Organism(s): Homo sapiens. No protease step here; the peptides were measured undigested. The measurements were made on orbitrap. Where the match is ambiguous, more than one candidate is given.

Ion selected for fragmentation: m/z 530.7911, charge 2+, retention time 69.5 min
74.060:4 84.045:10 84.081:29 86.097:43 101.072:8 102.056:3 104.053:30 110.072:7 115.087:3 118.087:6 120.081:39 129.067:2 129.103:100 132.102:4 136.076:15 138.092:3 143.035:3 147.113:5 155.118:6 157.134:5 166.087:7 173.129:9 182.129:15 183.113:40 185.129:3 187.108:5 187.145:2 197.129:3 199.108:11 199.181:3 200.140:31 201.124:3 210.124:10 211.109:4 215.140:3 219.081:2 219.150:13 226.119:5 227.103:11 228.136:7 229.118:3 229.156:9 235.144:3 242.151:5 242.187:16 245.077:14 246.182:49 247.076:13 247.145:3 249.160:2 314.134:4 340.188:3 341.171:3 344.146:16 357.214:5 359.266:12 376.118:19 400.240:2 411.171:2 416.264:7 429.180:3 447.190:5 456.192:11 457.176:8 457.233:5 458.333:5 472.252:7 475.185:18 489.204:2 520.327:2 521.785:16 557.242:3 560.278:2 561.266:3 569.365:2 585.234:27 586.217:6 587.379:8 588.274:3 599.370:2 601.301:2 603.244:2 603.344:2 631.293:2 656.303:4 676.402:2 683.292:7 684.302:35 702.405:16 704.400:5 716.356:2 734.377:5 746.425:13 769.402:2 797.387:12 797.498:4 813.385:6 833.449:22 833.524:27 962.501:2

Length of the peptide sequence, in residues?
9 residues in total.

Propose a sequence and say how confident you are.
QVMDEVIKV, probability 0.99

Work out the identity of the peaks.
imm. E-H2O 84.045
imm. K-NH3 84.081
imm. L/I 86.097
a1 101.072
imm. E 102.056
imm. M 104.053
y1 118.087
a2 200.140
b2-H2O 210.124
b2-NH3 211.109
b2 228.136
y2-NH3 229.156
y2 246.182
int DEV 344.146
y3 359.266
int MDE 376.118
b4-H2O 456.192
b4-NH3 457.176
int DEVI 457.233
y4 458.333
b8²⁺ 472.252
int VMDE 475.185
precursor-H2O²⁺ 521.785
y5-H2O 569.365
b5-H2O 585.234
b5-NH3 586.217
y5 587.379
b5 603.244
b6-H2O 684.302
y6 702.405
b7-H2O 797.387
y7 833.449